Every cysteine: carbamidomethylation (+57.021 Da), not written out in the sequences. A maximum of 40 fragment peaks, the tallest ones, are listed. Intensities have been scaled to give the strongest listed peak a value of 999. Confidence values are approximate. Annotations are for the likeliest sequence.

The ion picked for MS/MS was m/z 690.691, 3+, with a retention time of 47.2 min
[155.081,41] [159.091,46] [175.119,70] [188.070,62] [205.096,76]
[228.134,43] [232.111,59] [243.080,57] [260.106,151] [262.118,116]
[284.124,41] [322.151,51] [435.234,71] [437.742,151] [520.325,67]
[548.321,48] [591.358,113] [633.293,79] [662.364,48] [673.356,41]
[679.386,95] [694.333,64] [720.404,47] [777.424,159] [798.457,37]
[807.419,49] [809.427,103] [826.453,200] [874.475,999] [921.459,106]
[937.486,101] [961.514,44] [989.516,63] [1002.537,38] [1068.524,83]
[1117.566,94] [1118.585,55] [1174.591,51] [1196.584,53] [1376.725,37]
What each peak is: 155.081 = int PG, 175.119 = y1, 228.134 = int LN, 232.111 = a2, 260.106 = b2, 262.118 = int NF, 284.124 = int PGE, 322.151 = int PSH, 435.234 = int PSHI, 437.742 = y8²⁺, 520.325 = y4, 548.321 = int PSHIL, 591.358 = y5, 662.364 = int PSHILN, 694.333 = b6, 720.404 = y6, 777.424 = y7, 807.419 = b7, 874.475 = y8, 921.459 = b8, 1002.537 = y9, 1068.524 = b9, 1196.584 = b10, 1376.725 = y12
Call: VCPSHILNFQPGEAFVVR
ID confidence: very high
Mods: only the fixed ones; Formula: C94H144N26O25S; Theoretical neutral mass: 2069.0517 Da; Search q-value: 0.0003; Stretches of unproven order: V1-C2, P3-I6, F15-V17

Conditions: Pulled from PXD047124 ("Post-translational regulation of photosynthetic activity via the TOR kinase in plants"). Organism of origin: Nicotiana benthamiana. Conditions of this sample: material: leaf; treatment: biotin labelling; time: 30 min; extract: streptavidin enrichment of biotinylated proteins. Cleavage enzyme: trypsin. Acquired on Q Exactive with HCD.